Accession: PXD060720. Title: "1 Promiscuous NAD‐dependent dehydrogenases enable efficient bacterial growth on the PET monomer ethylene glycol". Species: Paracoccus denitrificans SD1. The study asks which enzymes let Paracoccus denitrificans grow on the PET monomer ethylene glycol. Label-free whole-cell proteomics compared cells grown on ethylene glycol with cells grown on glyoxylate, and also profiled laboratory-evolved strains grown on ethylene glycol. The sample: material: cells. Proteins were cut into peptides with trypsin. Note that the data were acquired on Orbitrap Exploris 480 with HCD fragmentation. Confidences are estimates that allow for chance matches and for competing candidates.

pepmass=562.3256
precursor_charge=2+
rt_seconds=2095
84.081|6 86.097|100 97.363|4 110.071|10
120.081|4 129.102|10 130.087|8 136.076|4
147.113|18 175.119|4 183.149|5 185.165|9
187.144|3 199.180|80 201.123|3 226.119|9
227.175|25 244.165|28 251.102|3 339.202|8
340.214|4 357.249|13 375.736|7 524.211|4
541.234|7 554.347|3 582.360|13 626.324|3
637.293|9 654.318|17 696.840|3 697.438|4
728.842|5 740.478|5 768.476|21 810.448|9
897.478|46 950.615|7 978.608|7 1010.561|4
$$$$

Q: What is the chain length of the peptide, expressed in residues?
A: 11 amino acid residues.

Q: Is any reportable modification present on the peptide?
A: Modifications to report: none.

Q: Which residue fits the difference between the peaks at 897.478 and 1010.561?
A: The gap is 113.083, which matches leucine or isoleucine (L/I), residue mass 113.084.

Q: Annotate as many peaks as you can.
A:
84.081 → imm(K-NH3)
86.097 → imm(L/I)
129.102 → y1-H2O
130.087 → y1-NH3
147.113 → y1
199.180 → a2
201.123 → int(LS)
226.119 → int(PQ)
227.175 → b2
244.165 → y2
339.202 → int(PQI)
357.249 → y3
582.360 → y5
810.448 → y8
897.478 → y9
1010.561 → y10

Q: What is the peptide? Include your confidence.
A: LLSGGNPQIPK, secure